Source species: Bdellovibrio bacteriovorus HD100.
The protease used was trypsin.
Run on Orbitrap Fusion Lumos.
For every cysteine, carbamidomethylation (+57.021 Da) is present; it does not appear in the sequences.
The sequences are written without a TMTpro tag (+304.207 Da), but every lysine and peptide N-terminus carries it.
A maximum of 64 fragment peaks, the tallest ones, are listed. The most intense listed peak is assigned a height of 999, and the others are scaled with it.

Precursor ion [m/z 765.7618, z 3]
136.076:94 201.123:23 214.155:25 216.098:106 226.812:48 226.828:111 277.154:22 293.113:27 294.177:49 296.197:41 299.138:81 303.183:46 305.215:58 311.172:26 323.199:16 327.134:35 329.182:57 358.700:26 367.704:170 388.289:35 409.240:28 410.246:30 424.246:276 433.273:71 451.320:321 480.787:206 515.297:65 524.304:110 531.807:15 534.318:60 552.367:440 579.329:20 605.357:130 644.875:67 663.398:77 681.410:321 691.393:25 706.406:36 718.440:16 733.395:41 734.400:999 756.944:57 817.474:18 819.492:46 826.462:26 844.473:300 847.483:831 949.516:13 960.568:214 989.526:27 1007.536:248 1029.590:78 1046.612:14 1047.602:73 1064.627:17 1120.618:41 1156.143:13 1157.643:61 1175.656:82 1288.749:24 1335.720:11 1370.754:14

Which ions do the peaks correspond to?
734.400 (b4); 847.483 (b5); 552.367 (y2); 681.410 (y3); 451.320 (y1); 844.473 (y4); 1007.536 (y5); 960.568 (b6); 605.357 (b3); 216.098 (int(SQ)); 136.076 (imm. Y); 1175.656 (b8); 299.138 (int(YY-CO)); 1029.590 (b7-H2O); 663.398 (y3-H2O); 1047.602 (b7); 433.273 (b1); 1157.643 (b8-H2O); 534.318 (b2); 305.215 (whole tag); 329.182 (int(ISQ)); 819.492 (a5); 1120.618 (y6); 706.406 (a4); 327.134 (int(YY)); 293.113 (int(YE)); 989.526 (y5-H2O); 826.462 (y4-H2O); 311.172 (int(ISQ-H2O)); 1288.749 (b9); 201.123 (int(IS)); 277.154 (int(IY)); 1335.720 (y8)

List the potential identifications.
QTAEIISQIYYETK
Assignment confidence: high

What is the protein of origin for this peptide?
Phosphohistidine phosphatase (sixA, Q6MP54), residues 64 to 77.

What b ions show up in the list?
b1, b2, b3, b4, b5, b6, b7, b8 and b9.

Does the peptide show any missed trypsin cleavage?
No site was missed.